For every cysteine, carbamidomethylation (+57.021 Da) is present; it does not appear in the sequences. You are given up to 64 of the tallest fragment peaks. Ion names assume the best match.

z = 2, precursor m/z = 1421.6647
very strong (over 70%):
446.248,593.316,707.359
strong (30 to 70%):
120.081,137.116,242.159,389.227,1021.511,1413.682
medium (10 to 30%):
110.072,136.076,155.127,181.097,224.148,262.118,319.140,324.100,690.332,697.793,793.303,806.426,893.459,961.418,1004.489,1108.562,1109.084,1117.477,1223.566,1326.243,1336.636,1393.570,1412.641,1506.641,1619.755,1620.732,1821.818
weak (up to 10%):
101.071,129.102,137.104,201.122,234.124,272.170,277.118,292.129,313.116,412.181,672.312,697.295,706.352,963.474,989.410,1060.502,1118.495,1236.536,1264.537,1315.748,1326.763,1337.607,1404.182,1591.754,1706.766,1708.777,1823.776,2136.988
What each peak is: Q immonium at 101.071; F immonium at 120.081; Y immonium at 136.076; y1-H2O+ at 137.116; y1+ at 155.127; internal LS at 201.122; y2-H2O+ at 224.148; internal NF-CO at 234.124; y2+ at 242.159; internal NF at 262.118; internal FE at 277.118; internal GFS at 292.129; internal NFG at 319.140; b2+ at 324.100; y3+ at 389.227; y4+ at 446.248; y5+ at 593.316; y6-NH3+ at 690.332; y6+ at 707.359; b6+ at 793.303; y7+ at 806.426; y8+ at 893.459; a8+ at 961.418; b8+ at 989.410; y9-NH3+ at 1004.489; y9+ at 1021.511; y19++ at 1108.562; b9+ at 1117.477; y11+ at 1223.566; b10+ at 1264.537; y12+ at 1336.636; b11+ at 1393.570; p-H2O++ at 1412.641; a13+ at 1591.754; b13+ at 1619.755; b14+ at 1706.766; b15+ at 1821.818
Match: YCMGDR[Label:13C(6)15N(4)]PVQFEILSDQSVNFGFSK[Label:13C(6)15N(2)], 0.99
PTMs: a heavy SILAC label on R6 and a heavy SILAC label on K24
Chemical formula: C113[13C]12H186N26[15N]6O39S2
Theoretical neutral mass: 2841.3221 Da
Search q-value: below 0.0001
Protein match: Double-strand break repair protein MRE11 (MRE11, P49959)
Precursor neutral mass: 2841.315 Da
Order taken from the database: Y1-C2, M3-D5, P7-V8

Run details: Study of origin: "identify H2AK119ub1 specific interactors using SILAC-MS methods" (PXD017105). Sample: Homo sapiens. Conditions of this sample: strain: HEK293T; material: nuclear extract pull-down; extract: mononucleosome pull-down, in-gel digest; bait: H2AK119ub1 mononucleosome and unmodified H2A mononucleosome mixed. The proteins were cleaved with trypsin. The spectra come from Q Exactive, and fragmentation was by HCD.